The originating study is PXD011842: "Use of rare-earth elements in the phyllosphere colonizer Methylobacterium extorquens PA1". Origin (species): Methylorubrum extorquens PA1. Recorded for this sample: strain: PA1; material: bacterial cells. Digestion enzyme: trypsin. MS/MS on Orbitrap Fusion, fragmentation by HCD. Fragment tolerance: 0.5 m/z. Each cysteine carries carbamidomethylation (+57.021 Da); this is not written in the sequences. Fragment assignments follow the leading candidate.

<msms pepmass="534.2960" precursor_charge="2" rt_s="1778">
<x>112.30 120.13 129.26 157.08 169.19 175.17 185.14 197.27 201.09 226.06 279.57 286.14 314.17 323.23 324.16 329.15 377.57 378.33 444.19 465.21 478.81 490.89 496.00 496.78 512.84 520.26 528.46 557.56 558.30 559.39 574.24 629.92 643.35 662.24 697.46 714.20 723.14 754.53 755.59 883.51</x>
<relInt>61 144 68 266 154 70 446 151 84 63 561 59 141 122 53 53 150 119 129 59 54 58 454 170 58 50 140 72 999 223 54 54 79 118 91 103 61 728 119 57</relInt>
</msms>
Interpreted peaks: y1 (175.17), y6 (558.30), y6++ (279.57), y8 (754.53), y9 (883.51), b2 (185.14), b3 (314.17), y5-NH3 (444.19), a3 (286.14), y1-H2O or a2 (157.08), y6 13C (559.39), y8 13C (755.59)
Top candidate: LAEPVPGGATR, 0.99
Modified residues: none; Precursor mass error: +0.3 ppm; Matched intensity: 57%; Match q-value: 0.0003; From protein: Bifunctional enzyme IspD/IspF (ispDF, A0AAX3WBI1); Neutral mass: 1066.577 Da